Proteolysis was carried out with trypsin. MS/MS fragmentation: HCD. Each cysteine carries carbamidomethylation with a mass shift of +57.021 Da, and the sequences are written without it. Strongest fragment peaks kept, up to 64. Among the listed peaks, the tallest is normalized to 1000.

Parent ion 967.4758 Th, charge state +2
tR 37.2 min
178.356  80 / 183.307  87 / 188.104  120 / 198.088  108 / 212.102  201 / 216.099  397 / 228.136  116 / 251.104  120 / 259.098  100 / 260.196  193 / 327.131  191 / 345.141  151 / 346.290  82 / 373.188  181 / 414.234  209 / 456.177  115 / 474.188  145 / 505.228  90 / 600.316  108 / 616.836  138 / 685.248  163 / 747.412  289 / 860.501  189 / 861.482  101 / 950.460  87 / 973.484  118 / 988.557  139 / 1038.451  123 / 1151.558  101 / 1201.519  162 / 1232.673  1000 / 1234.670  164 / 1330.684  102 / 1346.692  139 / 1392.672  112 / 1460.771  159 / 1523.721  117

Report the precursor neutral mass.
Subtract 1.00728 from the m/z and multiply the result by 2: 1932.937 Da.

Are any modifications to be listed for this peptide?
None.

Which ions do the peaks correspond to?
260.196 is y2; 747.412 is y6; 860.501 is y7; 988.557 is y8; 1232.673 is y10; 616.836 is y10²⁺; 1346.692 is y11; 1460.771 is y12; 216.099 is b2; 345.141 is b3; 474.188 is b4; 198.088 is b2-H2O; 327.131 is b3-H2O; 456.177 is b4-H2O; 685.248 is b6-NH3; 188.104 is a2; 212.102 is int. NP; 228.136 is int. IN; 373.188 is int. PFQ; 600.316 is int. PFQIN

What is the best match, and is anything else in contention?
NTEENNPFQINMEIIK, 99%

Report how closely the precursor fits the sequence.
Compared with the calculated m/z (967.4698), the error amounts to +6.2 ppm.